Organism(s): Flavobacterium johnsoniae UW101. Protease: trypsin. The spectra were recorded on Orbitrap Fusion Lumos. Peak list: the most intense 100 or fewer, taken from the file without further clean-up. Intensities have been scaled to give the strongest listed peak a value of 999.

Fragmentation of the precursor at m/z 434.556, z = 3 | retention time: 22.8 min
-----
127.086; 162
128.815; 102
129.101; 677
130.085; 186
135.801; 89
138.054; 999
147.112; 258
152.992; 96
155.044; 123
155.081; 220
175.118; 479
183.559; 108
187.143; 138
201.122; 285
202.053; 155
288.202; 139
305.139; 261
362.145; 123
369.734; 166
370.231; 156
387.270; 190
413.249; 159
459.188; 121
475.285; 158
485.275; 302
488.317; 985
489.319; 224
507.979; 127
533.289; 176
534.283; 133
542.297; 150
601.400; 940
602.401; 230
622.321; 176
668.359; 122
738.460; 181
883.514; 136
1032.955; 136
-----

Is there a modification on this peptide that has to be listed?
Yes, modified as follows: oxidation on M2.

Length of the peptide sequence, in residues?
Residues: 12.

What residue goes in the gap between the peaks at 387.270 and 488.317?
The interval measures 101.047 and matches threonine (T), residue mass 101.048.

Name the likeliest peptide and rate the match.
1) AM[+15.9949]NSGSHLTVLR [0.99]

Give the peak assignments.
- y1 +R, 175.118
- y2 +L, 288.202
- y3 +V, 387.270
- y4 +T, 488.317
- y5 +L, 601.400
- y6 +H, 738.460
- y6^2, 369.734
- y7^2 +S, 413.249
- y9^2 +SG, 485.275
- y10^2 +N, 542.297
- y10-H2O^2, 533.289
- b2-CH4SO, 155.081
- int. TV, 201.122
- y4 isotope, 489.319
- y5 isotope, 602.401

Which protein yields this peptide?
tRNA pseudouridine synthase B (truB, Q9RB36), residues 195 to 206.

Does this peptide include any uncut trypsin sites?
Missed cleavages: none.

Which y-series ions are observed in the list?
y1, y2, y3, y4, y5, y6, y7, y9 and y10.